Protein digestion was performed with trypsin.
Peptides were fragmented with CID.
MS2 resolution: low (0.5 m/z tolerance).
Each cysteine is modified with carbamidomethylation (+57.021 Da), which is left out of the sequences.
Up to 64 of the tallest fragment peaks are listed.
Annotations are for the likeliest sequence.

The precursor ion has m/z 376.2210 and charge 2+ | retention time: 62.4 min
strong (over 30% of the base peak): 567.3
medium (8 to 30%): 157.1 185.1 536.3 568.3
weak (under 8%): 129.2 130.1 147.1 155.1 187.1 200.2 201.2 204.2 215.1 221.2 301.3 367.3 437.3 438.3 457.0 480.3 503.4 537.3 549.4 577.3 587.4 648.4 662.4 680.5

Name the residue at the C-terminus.
That is lysine (K).

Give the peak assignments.
y1 147.1, a2 157.1, b2 185.1, y4 480.3, y5-H2O 549.4, y5 567.3, y5 isotope 568.3, b6-H2O 587.4, y6 680.5

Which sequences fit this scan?
ALSLGYK
Assignment confidence: 0.99
Next best: none